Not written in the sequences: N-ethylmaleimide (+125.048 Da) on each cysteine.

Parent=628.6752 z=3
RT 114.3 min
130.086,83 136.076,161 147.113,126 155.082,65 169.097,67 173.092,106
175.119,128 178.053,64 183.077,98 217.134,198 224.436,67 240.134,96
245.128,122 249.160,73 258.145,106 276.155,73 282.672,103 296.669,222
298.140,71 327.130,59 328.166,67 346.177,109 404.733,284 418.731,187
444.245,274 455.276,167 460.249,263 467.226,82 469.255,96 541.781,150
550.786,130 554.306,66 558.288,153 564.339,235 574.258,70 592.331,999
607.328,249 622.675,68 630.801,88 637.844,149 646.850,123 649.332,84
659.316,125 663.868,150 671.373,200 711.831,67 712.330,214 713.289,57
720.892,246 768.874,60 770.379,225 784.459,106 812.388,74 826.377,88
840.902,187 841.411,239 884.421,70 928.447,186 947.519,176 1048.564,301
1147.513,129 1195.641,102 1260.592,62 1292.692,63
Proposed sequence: RVAQHPFTYILNPAEK
Certainty: 0.99
Next best: none close
Modifications: none; Molecular formula: C87H134N24O23; Calculated monoisotopic mass: 1883.0054 Da; Cleavages seen: 11 of 15; Source protein: Tripeptidyl-peptidase 2 (TppII, Q9V6K1); Location: 1099-1114; Stretches of unproven order: R1-Q4, P13-A14
Labelled peaks: 130.09 = y1-NH3, 136.08 = Imm-Y, 147.11 = y1, 169.10 = int PA, 217.13 = int PF-CO, 245.13 = int PF, 258.15 = y2-H2O, 276.16 = y2, 296.67 = b5^2, 298.14 = int PAE, 328.17 = int PFT-H2O, 346.18 = int PFT, 418.73 = b7^2, 444.25 = y4, 455.28 = b4, 460.25 = b8-H2O^2, 469.26 = b8^2, 541.78 = b9-H2O^2, 550.79 = b9^2, 558.29 = y5, 564.34 = a5, 592.33 = b5, 607.33 = b10^2, 622.68 = parent-H2O^3, 637.84 = y11-H2O^2, 646.85 = y11^2, 663.87 = b11^2, 671.37 = y6, 720.89 = b12^2, 784.46 = y7, 947.52 = y8, 1048.56 = y9, 1195.64 = y10, 1292.69 = y11

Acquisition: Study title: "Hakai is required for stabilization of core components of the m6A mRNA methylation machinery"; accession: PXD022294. The sample comes from Drosophila melanogaster. Sample conditions: strain: S2R+; material: cells; genotype: control knockdown (lacZ dsRNA). Enzyme: trypsin. Note that the data were acquired on Q Exactive Plus with HCD fragmentation.